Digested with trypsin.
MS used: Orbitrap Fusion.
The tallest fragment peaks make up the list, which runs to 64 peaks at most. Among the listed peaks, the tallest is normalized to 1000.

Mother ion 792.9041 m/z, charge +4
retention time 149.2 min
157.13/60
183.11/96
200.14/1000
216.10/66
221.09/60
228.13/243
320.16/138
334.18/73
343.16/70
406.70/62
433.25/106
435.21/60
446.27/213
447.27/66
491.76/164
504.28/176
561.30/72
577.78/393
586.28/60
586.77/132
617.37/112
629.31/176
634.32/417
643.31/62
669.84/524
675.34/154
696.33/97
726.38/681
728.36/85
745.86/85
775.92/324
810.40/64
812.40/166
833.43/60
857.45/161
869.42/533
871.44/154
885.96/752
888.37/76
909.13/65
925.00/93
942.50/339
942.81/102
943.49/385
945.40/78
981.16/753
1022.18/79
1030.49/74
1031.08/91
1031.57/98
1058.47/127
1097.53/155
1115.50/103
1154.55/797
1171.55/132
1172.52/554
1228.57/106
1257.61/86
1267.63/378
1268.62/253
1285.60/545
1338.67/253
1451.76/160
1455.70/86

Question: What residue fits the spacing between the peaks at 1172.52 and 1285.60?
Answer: Observed difference: 113.08. Matching residue: leucine or isoleucine (L/I). Residue mass: 113.08.

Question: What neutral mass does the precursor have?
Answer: The calculation (m/z − 1.00728) × 4 returns 3167.587 Da.

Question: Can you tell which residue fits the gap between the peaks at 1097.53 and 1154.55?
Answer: Gap of 57.02 observed, consistent with residue mass 57.02 for glycine (G).

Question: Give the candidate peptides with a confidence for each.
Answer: NIDTIDRN[+0.9840]GDGIIGYVLAIGDIGHNDSIAR - good

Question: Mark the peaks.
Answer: a2 200.14 | int. GY 221.09 | b2 228.13 | int. GYV 320.16 | int. IGY 334.18 | b3 343.16 | y7 2+ 406.70 | int. IGYV 433.25 | y8 2+ 435.21 | y4 446.27 | y9 2+ 491.76 | y5 561.30 | y11 2+ 577.78 | b11 2+ 586.77 | y12 2+ 634.32 | b12 2+ 643.31 | y13 2+ 669.84 | y6 675.34 | y14 2+ 726.38 | b14 2+ 728.36 | y15 2+ 775.92 | y7 812.40 | y16 2+ 857.45 | y8 869.42 | y25 3+ 871.44 | y17 2+ 885.96 | y26 3+ 909.13 | y18 2+ 942.50 | y27 3+ 942.81 | y28 3+ 981.16 | y10 1097.53 | b10 1115.50 | y11 1154.55 | b11 1172.52 | a12 1257.61 | y12 1267.63 | b12 1285.60 | y13 1338.67 | y14 1451.76 | b14 1455.70

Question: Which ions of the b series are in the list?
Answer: b2, b3, b10, b11, b12 and b14.

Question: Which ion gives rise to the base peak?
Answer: The peak at m/z 200.14 belongs to a2, i.e. the first 2 residues (NI), charge 1+, minus CO.

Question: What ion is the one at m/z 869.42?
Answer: For m/z 869.42, the assignment is y8: the last 8 residues (GHNDSIAR), charge 1+.